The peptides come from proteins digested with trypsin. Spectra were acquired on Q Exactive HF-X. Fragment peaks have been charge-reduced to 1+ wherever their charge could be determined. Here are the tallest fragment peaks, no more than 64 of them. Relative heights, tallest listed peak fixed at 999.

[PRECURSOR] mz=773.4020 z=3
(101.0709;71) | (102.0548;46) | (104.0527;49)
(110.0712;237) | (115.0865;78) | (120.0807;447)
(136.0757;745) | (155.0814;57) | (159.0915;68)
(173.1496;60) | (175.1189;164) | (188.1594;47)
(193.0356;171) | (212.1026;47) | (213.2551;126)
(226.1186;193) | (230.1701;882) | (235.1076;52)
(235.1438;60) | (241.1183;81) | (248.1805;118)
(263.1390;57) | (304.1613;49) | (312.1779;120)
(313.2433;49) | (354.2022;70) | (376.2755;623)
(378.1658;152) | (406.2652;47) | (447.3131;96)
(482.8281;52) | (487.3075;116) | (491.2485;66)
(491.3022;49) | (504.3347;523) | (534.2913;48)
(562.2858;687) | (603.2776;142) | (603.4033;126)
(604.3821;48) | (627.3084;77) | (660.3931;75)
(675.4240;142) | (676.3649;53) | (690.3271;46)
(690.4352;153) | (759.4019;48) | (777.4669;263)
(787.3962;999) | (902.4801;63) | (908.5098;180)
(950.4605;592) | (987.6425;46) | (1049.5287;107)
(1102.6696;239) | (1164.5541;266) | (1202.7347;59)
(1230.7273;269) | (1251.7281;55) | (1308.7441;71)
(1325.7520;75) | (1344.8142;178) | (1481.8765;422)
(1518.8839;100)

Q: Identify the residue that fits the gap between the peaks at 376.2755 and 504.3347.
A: Delta = 128.0592; match: glutamine (Q) (residue mass 128.0586).

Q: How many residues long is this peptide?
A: The peptide is 16 residues long.

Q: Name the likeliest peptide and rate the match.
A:
#1 (tmt)-C(cam)TAPQYVDFVMSSVQK(tmt) [99%]

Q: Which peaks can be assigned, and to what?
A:
- 101.0709: imm Q
- 104.0527: imm M
- 120.0807: imm F
- 136.0757: imm Y
- 226.1186: int. PQ
- 230.1701: tag ion
- 235.1438: int. YV-CO
- 263.1390: int. YV
- 376.2755: y1
- 378.1658: int. YVD
- 487.3075: y2-NH3
- 491.2485: b2
- 504.3347: y2
- 534.2913: a3
- 562.2858: b3
- 603.2776: int. PQYVD
- 603.4033: y3
- 676.3649: y10-NH3++
- 690.4352: y4
- 759.4019: a5
- 777.4669: y5
- 787.3962: b5
- 908.5098: y6
- 950.4605: b6
- 1049.5287: b7
- 1164.5541: b8

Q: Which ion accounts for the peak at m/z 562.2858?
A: m/z 562.2858 represents b3, namely the first 3 residues (CTA), charge 1+.